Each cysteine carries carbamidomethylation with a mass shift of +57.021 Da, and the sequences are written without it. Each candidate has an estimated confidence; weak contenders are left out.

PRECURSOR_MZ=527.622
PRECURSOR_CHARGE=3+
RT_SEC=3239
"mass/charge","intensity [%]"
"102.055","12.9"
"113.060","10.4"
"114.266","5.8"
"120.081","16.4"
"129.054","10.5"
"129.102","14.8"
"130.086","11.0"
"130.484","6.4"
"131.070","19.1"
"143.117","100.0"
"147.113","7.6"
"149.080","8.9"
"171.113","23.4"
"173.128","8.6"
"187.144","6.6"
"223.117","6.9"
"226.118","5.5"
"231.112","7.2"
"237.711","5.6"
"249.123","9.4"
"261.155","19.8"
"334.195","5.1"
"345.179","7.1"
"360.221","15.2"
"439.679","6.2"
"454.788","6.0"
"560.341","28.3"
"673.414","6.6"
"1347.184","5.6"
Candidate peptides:
1) GIEFTTASTLSLVNK (prob. 90%)
Mods: none; Bonds covered: 6 of 14; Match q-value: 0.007; Protein: Protein SON (SON, P18583); Protein positions: 1611-1625; Observed mass: 1579.844 Da; Order taken from the database: G1-I2, E3-T9, S11-L12
What each peak is:
102.055 E immonium
120.081 F immonium
129.102 y1-18
130.086 y1-17
143.117 a2
147.113 y1
171.113 b2
231.112 FT-18 internal
249.123 FT internal
261.155 y2
360.221 y3
560.341 y5
673.414 y6

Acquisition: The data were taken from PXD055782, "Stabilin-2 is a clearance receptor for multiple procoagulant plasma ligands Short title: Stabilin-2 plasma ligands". Species of origin: Homo sapiens. Conditions of this sample: material: cultured cells incubated with human plasma; treatment: human plasma and biotin (TurboID proximity labeling); extract: streptavidin pull-down of biotinylated proteins. For digestion, trypsin was used. Fragmentation: HCD; instrument: Q Exactive.